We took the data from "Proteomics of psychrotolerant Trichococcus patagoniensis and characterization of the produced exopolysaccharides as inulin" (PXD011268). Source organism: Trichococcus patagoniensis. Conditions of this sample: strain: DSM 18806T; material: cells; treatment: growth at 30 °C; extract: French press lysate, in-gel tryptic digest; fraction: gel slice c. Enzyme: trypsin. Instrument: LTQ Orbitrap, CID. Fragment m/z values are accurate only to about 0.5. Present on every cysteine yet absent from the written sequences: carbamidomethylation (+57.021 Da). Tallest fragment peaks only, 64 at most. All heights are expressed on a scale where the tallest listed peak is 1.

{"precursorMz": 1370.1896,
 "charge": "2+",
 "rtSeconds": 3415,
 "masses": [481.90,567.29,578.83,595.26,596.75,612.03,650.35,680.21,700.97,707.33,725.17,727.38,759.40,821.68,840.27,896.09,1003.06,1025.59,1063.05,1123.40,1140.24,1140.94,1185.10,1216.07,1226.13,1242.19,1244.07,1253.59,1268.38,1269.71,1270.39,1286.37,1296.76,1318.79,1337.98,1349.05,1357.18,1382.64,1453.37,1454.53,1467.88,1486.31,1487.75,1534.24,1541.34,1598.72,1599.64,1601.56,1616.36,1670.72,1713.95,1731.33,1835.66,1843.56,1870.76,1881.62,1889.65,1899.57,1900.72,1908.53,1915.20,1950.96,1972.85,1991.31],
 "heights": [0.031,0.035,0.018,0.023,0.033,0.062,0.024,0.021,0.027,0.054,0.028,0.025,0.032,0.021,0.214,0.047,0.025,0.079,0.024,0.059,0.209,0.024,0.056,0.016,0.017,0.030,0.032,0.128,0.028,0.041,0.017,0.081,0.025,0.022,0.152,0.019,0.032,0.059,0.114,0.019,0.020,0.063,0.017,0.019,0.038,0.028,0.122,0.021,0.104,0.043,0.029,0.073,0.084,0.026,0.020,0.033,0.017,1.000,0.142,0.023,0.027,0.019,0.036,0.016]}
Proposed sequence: LSGIQIIDPADYAELDEM(ox)VASFVAR (very strong, 99%)
Molecular formula: C121H191N29O41S
Precursor mass error: +6.3 ppm
Protein match: Phosphate acetyltransferase (C8U37_12332, A0A2T5IBR3)
Measured neutral mass: 2738.365 Da
Ion assignments: 896.09: y8; 1140.24: y10; 1253.59: y11; 1453.37: y13; 1616.36: y14; 1731.33: y15; 1899.57: y17; 612.03: b6; 725.17: b7; 840.27: b8; 1123.40: b11; 1286.37: b12; 1486.31: b14; 1599.64: b15; 1843.56: b17; 1881.62: y17-H2O; 481.90: b5-NH3; 595.26: b6-NH3; 707.33: b7-H2O; 1268.38: b12-H2O; 1454.53: y13 iso1; 1900.72: y17 iso1